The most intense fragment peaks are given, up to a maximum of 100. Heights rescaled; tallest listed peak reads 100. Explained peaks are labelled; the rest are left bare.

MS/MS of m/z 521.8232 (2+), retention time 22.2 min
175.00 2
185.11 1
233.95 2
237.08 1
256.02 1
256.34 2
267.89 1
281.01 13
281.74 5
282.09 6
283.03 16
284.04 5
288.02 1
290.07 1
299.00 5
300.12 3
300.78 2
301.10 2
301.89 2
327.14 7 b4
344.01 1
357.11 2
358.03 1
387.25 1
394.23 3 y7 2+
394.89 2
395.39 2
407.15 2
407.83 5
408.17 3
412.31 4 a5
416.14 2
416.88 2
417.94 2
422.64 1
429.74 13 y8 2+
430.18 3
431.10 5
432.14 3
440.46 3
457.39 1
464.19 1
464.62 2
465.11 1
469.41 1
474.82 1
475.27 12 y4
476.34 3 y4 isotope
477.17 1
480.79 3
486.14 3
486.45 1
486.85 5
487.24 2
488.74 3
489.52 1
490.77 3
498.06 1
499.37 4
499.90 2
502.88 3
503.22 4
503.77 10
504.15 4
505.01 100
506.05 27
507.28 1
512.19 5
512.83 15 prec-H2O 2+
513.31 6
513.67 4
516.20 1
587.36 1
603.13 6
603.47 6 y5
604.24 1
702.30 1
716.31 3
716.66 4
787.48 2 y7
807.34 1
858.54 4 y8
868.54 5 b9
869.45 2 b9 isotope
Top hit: ALAALKGKDR
Probability: 99%
Mods: none | Error: +2.3 ppm | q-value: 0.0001 | Neutral mass: 1041.632 Da

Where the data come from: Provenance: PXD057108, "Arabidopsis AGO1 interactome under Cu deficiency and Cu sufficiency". The specimen is from Arabidopsis thaliana. Recorded for this sample: strain: Col-0; material: seedlings; time: 12 days growth; extract: Strep-Tactin affinity purification of TST-AGO1 complexes. The sample was digested using trypsin. The fragmentation method was CID, and the measurements were made on Orbitrap Fusion. Fragment masses are of low resolution, good to about 0.5 m/z.